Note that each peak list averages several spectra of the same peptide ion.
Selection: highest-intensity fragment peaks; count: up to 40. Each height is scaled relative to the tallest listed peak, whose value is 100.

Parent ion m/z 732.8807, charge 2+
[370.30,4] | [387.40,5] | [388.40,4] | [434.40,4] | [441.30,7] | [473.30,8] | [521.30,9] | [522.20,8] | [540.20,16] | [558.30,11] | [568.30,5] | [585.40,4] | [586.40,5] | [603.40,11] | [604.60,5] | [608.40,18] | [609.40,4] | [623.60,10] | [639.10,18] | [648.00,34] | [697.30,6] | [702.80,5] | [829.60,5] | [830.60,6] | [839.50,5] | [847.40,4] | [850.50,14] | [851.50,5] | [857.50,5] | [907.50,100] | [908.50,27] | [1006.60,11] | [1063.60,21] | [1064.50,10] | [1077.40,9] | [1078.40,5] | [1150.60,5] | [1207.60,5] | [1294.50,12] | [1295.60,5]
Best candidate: AVSGSGVGELSSSSLK [99%]
Modifications: none
Intensity explained: 77%
Cleavages seen: 11 of 15
Protein: Probable zinc protease PqqL (pqqL, P31828)
Protein positions: 571-586
Ion assignments:
907.50	y9+
648.00	y14++
908.50	y9+ isotope
1063.60	y11+
608.40	y6+
639.10	y14-H2O++
540.20	b7-H2O+
850.50	y8+
1294.50	y14+
558.30	b7+
1006.60	y10+
1064.50	y11+ isotope
521.30	y5+
441.30	b6-H2O+
697.30	y15++
1150.60	y12+
857.50	b10+
839.50	b10-H2O+
1295.60	y14+ isotope
851.50	y8+ isotope
1207.60	y13+
434.40	y4+
609.40	y6+ isotope

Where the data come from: The sample material stems from Escherichia coli. How were the ions fragmented? By CID. Fragment masses are of low resolution, good to about 0.5 m/z.